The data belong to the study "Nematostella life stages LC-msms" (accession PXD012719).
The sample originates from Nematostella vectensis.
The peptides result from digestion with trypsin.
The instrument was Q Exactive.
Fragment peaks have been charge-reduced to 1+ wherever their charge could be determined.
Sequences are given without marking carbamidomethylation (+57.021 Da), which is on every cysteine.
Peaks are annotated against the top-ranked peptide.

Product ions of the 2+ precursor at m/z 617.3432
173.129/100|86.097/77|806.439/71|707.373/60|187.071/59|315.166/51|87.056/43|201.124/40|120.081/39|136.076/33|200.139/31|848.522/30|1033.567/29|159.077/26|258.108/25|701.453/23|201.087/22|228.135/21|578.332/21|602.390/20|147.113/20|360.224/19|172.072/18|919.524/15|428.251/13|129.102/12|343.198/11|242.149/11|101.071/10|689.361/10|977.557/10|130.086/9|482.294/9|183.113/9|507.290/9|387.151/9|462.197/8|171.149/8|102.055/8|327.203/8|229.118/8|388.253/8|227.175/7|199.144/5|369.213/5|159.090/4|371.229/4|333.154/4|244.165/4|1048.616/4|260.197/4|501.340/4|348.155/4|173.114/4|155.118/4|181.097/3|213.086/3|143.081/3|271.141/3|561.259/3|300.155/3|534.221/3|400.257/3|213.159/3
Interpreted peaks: y1 +K = 147.113, y3 +NV = 360.224, y4 +F = 507.290, y5 +A = 578.332, y6 +E = 707.373, y7 +V = 806.439, y8 +L = 919.524, y9 +N = 1033.567, b2 +SL = 201.124, b3 +N = 315.166, b4 +L = 428.251, y1-H2O = 129.102, y1-NH3 = 130.086, y3-NH3 = 343.198, y6-H2O = 689.361, b2-H2O = 183.113, a2 = 173.129, a4 = 400.257, int(LN-CO) = 200.139, int(EA) = 201.087, int(LV) = 213.159, int(LN) = 228.135, int(VE) = 229.118, int(VEA) = 300.155, int(NLV) = 327.203, int(AFN) = 333.154, int(EAF) = 348.155, int(EAFN) = 462.197, imm L/I = 86.097, imm N = 87.056, imm E = 102.055, imm F = 120.081
Match: SLNLVEAFNVK, probability 99%
PTMs: none
Monoisotopic mass: 1232.6765 Da
Share of listed intensity explained: 68%
Backbone bonds with an ion: 8 of 10
Protein match: Uncharacterized protein (NEMVEDRAFT_v1g231809, A7RHG1)